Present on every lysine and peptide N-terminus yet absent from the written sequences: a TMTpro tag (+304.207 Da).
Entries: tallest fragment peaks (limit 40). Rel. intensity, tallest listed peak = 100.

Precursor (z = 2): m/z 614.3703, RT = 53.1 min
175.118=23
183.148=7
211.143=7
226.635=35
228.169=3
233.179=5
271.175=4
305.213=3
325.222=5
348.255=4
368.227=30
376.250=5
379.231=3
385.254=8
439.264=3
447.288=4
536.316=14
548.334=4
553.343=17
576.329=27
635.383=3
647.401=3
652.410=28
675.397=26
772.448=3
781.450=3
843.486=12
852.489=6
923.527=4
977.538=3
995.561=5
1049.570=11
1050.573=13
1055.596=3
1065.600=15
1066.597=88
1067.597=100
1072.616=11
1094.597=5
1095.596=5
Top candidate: AAEVPAPIR - secure
Modified residues: only the fixed ones
Elemental formula: C49[13C]7H95N13[15N]2O15
Theoretical neutral mass: 1226.7308 Da
Precursor mass error: -3.8 ppm
Cleavages seen: 7 of 8
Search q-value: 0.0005
From protein: Titin (Ttn, A2ASS6)
Labelled peaks: 368.23 y3-NH3; 652.41 y6; 576.33 b3; 675.40 b4; 175.12 y1; 553.34 y5; 536.32 y5-NH3; 843.49 b6; 385.25 y3; 211.14 internal-PI; 183.15 internal-PI-CO; 852.49 y8; 376.25 b1; 271.18 y2-NH3; 548.33 a3; 348.26 a1; 447.29 b2; 305.21 intact tag; 635.38 y6-NH3; 379.23 internal-PAPI; 647.40 a4; 772.45 b5; 781.45 y7; 439.26 y4-NH3

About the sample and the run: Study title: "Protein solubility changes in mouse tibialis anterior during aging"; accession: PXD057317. The sample analysed here came from Mus musculus. The sample: material: tibialis anterior muscle; fraction: 54. The peptides result from digestion with trypsin. MS2 spectra: HCD, acquired on Orbitrap Exploris 480.